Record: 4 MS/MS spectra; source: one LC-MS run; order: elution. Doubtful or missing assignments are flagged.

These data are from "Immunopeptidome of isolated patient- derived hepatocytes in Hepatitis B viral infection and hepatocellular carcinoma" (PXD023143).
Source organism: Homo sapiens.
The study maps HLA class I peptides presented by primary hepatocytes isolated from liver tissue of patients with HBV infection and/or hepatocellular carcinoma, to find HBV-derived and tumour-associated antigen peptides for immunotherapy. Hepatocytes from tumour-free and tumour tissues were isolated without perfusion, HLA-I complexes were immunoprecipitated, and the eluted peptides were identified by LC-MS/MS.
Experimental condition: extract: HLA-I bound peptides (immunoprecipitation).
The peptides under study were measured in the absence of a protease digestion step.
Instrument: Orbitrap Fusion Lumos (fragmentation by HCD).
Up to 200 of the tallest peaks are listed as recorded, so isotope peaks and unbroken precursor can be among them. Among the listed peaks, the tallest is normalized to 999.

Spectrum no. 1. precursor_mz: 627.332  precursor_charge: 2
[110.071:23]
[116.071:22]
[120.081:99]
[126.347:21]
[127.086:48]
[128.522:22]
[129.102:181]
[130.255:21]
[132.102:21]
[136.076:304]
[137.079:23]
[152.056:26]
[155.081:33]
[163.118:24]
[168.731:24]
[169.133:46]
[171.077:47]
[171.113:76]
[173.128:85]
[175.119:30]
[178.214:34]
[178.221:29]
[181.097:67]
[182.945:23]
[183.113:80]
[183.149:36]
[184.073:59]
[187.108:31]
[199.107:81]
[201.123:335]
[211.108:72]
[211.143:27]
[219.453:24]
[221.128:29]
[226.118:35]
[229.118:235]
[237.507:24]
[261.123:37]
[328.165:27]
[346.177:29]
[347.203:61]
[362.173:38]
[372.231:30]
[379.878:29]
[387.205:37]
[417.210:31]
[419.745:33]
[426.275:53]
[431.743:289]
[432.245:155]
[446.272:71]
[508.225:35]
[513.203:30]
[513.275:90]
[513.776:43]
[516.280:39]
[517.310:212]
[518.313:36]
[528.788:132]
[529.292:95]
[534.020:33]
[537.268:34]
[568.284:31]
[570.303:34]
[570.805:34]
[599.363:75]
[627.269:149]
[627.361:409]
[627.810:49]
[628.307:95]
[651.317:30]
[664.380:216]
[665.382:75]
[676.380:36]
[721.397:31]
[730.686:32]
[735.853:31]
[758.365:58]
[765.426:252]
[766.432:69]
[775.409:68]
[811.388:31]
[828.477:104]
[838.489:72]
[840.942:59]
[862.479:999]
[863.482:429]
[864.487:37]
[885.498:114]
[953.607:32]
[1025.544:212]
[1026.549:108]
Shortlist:
1. EVYPTFAVTAR: secure
Chemical formula: C58H88N14O17; Protein's organism: Homo sapiens; Observed mass: 1252.649 Da
Assignments: {"862.479": "y8", "863.482": "y8 isotope", "201.123": "a2", "136.076": "immonium Y", "431.743": "y8++", "765.426": "y7", "229.118": "b2", "664.380": "y6", "1025.544": "y9", "517.310": "y5", "432.245": "y8++ isotope", "1026.549": "y9 isotope", "120.081": "immonium F", "513.275": "y9++", "199.107": "internal-PT", "171.113": "internal-AV", "665.382": "y6 isotope", "211.108": "b2-H2O", "446.272": "y4", "766.432": "y7 isotope", "181.097": "internal-PT-H2O", "347.203": "y3", "513.776": "y9++ isotope", "516.280": "internal-PTFAV", "362.173": "internal-YPT", "864.487": "y8 2nd isotope", "261.123": "internal-YP", "518.313": "y5 isotope", "175.119": "y1", "346.177": "internal-PTF", "328.165": "internal-PTF-H2O", "137.079": "immonium Y isotope"}

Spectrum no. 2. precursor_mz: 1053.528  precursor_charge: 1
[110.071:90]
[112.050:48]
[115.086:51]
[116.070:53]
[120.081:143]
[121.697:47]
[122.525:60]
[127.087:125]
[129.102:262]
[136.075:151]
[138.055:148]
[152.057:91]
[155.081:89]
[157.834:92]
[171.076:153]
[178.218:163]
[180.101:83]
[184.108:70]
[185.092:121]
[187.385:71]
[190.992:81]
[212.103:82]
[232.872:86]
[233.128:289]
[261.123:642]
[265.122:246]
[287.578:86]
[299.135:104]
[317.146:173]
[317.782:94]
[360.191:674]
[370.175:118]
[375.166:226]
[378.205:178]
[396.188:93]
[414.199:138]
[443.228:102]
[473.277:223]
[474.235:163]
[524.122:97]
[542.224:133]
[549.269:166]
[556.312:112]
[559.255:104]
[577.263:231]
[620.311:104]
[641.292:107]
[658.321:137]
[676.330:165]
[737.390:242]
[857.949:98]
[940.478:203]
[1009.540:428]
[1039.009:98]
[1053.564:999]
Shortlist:
1. TTNPYVLM[Oxidation]V: secure
Chemical formula: C47H76N10O15S; Protein's organism: Homo sapiens; Observed mass: 1052.521 Da
Assignments: {"360.191": "internal-PYV", "265.122": "y2", "737.390": "y6", "577.263": "b5", "375.166": "internal-NPY", "473.277": "internal-PYVL", "378.205": "y3", "317.146": "b3", "549.269": "a5", "676.330": "b6", "474.235": "internal-NPYV", "136.075": "immonium Y", "414.199": "b4", "658.321": "b6-H2O", "620.311": "internal-PYVLM[Oxidation]", "559.255": "b5-H2O", "396.188": "b4-H2O"}

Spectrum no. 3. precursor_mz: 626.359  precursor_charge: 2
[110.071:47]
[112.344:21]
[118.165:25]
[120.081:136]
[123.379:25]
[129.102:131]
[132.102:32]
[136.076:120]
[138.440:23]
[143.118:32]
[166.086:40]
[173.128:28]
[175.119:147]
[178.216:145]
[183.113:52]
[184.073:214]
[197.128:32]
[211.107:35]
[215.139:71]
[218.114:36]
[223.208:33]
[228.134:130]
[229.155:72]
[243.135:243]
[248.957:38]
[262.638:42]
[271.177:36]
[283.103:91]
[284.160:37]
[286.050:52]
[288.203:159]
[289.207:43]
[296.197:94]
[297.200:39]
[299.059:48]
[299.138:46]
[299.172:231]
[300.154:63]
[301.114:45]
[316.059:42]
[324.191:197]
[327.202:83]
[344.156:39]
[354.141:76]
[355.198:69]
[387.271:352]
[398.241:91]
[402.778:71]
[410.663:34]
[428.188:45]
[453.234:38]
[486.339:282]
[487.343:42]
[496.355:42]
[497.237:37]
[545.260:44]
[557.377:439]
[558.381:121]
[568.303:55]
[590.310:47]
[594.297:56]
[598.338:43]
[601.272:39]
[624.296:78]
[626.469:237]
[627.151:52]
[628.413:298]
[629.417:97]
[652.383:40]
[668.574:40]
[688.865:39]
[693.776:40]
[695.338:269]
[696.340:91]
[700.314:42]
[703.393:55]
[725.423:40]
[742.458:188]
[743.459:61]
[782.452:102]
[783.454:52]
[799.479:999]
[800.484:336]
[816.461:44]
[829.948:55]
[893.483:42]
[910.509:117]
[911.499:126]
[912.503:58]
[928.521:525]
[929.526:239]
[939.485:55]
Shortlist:
1. [Gln->pyro-Glu]-QVIEGNAAVVLR: secure
Chemical formula: C55H94N16O17; Protein's organism: Homo sapiens; Observed mass: 1250.703 Da
Assignments: {"799.479": "y8", "928.521": "y9", "557.377": "y5", "387.271": "y3", "800.484": "y8 isotope", "628.413": "y6", "486.339": "y4", "695.338": "b7", "243.135": "internal-IE", "929.526": "y9 isotope", "324.191": "b3", "742.458": "y7", "288.203": "y2", "175.119": "y1", "911.499": "y9-NH3", "558.381": "y5 isotope", "910.509": "y9-H2O", "782.452": "y8-NH3", "629.417": "y6 isotope", "296.197": "a3", "283.103": "internal-EGN-H2O", "696.340": "b7 isotope", "624.296": "b6", "215.139": "internal-IE-CO", "300.154": "internal-IEG", "743.459": "y7 isotope", "912.503": "y9-NH3 isotope", "783.454": "y8-NH3 isotope", "183.113": "a2", "301.114": "internal-EGN", "289.207": "y2 isotope", "487.343": "y4 isotope", "725.423": "y7-NH3", "297.200": "a3 isotope", "453.234": "b4", "271.177": "y2-NH3", "211.107": "b2"}

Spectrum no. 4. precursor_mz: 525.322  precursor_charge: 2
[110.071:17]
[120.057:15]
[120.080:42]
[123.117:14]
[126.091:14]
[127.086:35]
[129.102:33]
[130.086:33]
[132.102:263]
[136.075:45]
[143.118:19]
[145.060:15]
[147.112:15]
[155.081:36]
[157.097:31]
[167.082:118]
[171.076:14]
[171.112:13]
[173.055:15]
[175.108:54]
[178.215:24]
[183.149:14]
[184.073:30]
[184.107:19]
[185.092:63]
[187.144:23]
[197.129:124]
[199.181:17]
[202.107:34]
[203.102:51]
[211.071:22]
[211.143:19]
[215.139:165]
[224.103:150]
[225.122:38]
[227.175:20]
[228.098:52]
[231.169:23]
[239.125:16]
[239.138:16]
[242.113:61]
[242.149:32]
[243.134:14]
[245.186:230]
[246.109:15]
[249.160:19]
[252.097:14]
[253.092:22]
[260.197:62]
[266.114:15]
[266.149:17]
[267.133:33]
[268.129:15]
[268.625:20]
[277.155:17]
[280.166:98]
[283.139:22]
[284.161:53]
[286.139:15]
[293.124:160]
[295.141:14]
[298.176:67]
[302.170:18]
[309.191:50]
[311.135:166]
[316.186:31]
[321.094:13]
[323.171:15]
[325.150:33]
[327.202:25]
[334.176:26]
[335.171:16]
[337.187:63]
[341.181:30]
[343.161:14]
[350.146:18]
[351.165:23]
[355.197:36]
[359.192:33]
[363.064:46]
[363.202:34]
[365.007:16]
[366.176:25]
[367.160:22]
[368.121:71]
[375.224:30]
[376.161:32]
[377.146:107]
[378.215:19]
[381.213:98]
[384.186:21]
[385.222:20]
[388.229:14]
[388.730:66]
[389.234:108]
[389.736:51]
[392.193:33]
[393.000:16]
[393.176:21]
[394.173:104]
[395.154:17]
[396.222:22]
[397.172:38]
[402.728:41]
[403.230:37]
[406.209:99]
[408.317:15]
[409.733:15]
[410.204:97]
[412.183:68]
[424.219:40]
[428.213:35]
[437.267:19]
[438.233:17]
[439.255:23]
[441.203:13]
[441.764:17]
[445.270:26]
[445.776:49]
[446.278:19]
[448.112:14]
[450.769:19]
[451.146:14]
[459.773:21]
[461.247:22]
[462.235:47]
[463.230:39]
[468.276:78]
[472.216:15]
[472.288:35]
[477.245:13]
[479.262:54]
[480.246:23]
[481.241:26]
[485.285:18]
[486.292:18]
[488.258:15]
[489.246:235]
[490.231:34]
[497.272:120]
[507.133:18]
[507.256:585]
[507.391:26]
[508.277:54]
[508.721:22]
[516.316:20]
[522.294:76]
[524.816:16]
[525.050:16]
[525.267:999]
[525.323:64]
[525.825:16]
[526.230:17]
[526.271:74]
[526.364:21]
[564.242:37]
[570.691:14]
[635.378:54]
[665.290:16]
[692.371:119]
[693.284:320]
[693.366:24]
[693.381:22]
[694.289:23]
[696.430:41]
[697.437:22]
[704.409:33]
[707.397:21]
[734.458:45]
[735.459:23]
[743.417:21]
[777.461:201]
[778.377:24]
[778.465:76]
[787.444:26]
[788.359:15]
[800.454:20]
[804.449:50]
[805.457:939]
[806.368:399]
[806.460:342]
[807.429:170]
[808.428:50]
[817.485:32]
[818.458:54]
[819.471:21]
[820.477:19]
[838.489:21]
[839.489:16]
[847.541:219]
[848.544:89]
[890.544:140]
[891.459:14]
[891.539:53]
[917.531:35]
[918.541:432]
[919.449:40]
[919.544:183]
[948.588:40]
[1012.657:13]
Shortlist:
1. TTLRYGLLL: uncertain
2. TTLRYGLLI: uncertain
The sequence fits with Ile and with Leu.
Observed mass: 1048.629 Da
Assignments for the first candidate: {"805.457": "b7", "918.541": "b8", "806.460": "b7 isotope", "132.102": "y1", "245.186": "y2", "847.541": "y7", "777.461": "a7", "919.544": "b8 isotope", "890.544": "a8", "692.371": "b6", "848.544": "y7 isotope", "778.465": "a7 isotope", "298.176": "b3-H2O", "525.323": "precursor++", "185.092": "b2-H2O", "175.108": "a2", "203.102": "b2", "734.458": "y6", "136.075": "immonium Y", "948.588": "y8", "472.288": "b4", "316.186": "b3", "787.444": "b7-H2O", "334.176": "internal-YGL", "735.459": "y6 isotope", "693.381": "b6 isotope", "459.773": "b8++", "227.175": "y2-H2O", "516.316": "precursor-H2O++", "450.769": "b8-H2O++", "525.825": "precursor++ isotope"}